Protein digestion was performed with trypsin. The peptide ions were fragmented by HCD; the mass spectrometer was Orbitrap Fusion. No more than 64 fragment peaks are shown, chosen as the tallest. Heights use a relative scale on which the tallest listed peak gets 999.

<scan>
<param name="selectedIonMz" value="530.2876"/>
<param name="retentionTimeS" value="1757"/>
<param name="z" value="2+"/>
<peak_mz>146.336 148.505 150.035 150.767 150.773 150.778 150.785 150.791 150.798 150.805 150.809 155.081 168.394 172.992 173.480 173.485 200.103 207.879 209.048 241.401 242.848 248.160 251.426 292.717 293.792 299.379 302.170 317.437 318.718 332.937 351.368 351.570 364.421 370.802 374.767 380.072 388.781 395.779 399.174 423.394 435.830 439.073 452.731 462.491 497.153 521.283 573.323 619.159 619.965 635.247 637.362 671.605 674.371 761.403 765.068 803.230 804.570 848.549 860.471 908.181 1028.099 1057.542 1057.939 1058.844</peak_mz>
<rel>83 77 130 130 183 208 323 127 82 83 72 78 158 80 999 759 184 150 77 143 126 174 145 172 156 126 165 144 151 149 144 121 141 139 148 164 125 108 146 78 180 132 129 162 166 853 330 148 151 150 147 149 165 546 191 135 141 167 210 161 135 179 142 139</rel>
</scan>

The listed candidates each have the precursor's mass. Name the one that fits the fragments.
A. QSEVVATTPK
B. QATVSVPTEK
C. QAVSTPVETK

C
Counting the matched b and y ions gives 0 for A, 3 for B and 6 for C.

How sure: 99%
Peaks accounted for: b2 = 200.103, y2 = 248.160, precursor-H2O 2+ = 521.283, y5 = 573.323, y6 = 674.371, y7 = 761.403, y8 = 860.471